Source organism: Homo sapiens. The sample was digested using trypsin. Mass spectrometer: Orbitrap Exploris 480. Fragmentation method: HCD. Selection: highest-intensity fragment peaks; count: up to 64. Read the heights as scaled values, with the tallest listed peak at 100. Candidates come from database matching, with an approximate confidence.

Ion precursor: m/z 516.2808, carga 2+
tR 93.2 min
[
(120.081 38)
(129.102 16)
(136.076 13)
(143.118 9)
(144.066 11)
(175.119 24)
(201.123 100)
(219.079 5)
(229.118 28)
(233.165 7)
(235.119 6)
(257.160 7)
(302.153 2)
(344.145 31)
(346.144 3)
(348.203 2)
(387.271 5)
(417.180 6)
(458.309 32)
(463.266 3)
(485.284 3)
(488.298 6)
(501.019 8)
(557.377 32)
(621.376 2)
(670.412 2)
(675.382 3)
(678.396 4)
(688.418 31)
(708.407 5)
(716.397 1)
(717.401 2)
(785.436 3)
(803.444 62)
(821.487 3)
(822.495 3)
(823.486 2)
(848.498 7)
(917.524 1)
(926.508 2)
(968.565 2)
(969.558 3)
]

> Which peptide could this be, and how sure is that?
DLDMVAIVR
Estimated probability: 0.99

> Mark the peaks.
ion	m/z
y1	175.119
a2	201.123
b2	229.118
y2-NH3	257.160
int(MVA)	302.153
b3	344.145
int(DMV)	346.144
y3	387.271
int(DMVA)	417.180
y4	458.309
y5	557.377
y6	688.418
y7-H2O	785.436
y7	803.444

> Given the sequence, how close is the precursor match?
-1.0 ppm, based on a calculated m/z of 516.2813.

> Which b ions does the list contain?
b2 and b3.

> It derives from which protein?
X-ray repair cross-complementing protein 5 (XRCC5, P13010), residues 386 to 394.

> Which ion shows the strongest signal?
The signal at m/z 201.123 is annotated a2: the first 2 residues (DL), charge 1+, minus CO.